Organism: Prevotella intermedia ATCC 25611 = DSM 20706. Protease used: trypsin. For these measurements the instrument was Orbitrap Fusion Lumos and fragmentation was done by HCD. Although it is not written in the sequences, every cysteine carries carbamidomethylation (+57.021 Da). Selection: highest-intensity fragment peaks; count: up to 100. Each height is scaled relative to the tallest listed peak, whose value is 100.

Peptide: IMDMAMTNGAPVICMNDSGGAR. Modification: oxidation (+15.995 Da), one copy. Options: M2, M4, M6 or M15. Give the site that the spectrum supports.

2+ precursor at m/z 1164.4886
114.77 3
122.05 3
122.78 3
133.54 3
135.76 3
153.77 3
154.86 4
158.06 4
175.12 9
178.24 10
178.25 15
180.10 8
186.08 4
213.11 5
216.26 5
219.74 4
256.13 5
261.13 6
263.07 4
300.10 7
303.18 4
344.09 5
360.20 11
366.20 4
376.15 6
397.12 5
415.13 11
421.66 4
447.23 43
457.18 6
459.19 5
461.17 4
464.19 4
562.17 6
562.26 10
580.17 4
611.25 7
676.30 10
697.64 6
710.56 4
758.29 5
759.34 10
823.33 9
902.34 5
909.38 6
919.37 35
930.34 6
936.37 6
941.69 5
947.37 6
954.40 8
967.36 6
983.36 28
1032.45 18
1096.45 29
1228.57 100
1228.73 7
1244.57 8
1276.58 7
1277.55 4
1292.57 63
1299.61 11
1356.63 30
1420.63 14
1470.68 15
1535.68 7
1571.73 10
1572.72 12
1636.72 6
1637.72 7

The fragment evidence, y9 at 983.36, y10 at 1096.45 and y12 at 1292.57, agrees with M15 but not with M6. Compatible with y9 at 983.36, y10 at 1096.45 and y12 at 1292.57: M15. Not compatible: M4. Placement on M15 fits y9 at 983.36, y10 at 1096.45 and y12 at 1292.57; placement on M2 does not. M15 carries the modification: IMDMAMTNGAPVICM(ox)NDSGGAR.

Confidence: high, 90%
What each peak is: y1 +R (175.12); y3 +GA (303.18); y4 +G (360.20); y5 +S (447.23); y6 +D (562.26); y7 +N (676.30); y8 +M(ox) (823.33); y9 +C (983.36); y10 +I (1096.45); y12 +PV (1292.57); y14 +GA (1420.63); y8-CH4SO (759.34); y9-CH4SO (919.37); y10-CH4SO (1032.45); y12-CH4SO (1228.57); y13-CH4SO (1299.61); y14-CH4SO (1356.63); y15-CH4SO (1470.68); y16-CH4SO (1571.73); b9-H2O (947.37); y16-CH4SO 13C (1572.72)